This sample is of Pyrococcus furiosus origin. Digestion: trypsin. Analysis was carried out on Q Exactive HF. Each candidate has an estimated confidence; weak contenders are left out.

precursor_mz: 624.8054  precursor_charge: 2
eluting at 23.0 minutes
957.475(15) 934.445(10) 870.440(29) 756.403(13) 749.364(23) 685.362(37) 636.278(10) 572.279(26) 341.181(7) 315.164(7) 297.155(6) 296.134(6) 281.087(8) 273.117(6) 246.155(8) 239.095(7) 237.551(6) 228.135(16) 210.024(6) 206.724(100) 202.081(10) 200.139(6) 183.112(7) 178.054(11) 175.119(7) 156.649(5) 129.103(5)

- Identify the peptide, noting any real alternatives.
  {"GGLSNALNEM[+15.9949]AR": 0.99}

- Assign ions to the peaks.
  y1 175.119
a3 200.139
b3 228.135
y2 246.155
b4-18 297.155
b4 315.164
y5-64 572.279
y5 636.278
y6-64 685.362
y6 749.364
y7-64 756.403
y8-64 870.440
y8 934.445
y9-64 957.475

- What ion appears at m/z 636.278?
  The peak at m/z 636.278 comes from y5, that is, the last 5 residues (NEMAR), charge 1+.

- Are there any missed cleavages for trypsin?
  No missed cleavages.

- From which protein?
  Hydrogenase expression/formation protein HypE (hypE, A0A5C0XU79), residues 223 to 234; number of other genes with the same peptide: 1.

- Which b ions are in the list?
  b3 and b4.